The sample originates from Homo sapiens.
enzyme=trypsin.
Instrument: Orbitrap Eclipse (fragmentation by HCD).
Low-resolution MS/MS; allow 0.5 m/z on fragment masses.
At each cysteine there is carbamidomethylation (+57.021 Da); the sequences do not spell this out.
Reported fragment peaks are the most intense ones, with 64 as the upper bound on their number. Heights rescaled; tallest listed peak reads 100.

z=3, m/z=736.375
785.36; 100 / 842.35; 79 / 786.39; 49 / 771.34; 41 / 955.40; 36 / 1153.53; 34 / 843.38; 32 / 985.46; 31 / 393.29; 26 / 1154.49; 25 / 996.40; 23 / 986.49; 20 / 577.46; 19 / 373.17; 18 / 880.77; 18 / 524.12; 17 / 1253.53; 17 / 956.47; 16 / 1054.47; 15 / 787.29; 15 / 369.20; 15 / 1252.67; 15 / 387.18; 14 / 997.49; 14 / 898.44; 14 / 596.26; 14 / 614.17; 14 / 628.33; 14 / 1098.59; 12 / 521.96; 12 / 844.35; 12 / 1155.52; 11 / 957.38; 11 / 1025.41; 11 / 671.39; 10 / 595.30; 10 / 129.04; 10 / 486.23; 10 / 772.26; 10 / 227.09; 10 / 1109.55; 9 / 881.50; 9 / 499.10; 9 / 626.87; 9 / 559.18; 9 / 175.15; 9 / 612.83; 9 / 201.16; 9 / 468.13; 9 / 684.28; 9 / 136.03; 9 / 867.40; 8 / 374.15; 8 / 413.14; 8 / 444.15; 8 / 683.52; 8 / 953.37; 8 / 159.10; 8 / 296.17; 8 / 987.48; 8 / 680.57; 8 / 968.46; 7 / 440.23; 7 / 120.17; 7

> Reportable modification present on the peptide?
None to report.

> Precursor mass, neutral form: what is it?
Computed: 2206.103 Da. Method: (m/z − 1.00728) × 3.

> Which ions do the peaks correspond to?
373.17,y3 +PEK
444.15,y4 +A
559.18,y5 +D
785.36,y7 +PE
393.29,y7^2
898.44,y8 +I
985.46,y9 +S
1098.59,y10 +L
387.18,b3 +EEQ
486.23,b4 +V
614.17,b5 +Q
867.40,b8 +GPV
996.40,b9 +E
1109.55,b10 +L
369.20,b3-H2O
468.13,b4-H2O
596.26,b5-H2O
786.39,y7 13C
986.49,y9 13C
997.49,b9 13C

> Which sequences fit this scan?
EEQVQGPVELLSIPEDAPEK
Estimated confidence: confident, 99%

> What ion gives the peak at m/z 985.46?
The ion observed at m/z 985.46 is y9. It represents the last 9 residues (SIPEDAPEK), charge 1+.

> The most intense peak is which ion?
That's y7 at m/z 785.36, in other words the last 7 residues (PEDAPEK), charge 1+.

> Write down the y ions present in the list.
y3, y4, y5, y7, y8, y9 and y10.

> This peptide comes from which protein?
ESF1 homolog (ESF1, Q9H501), residues 396 to 415.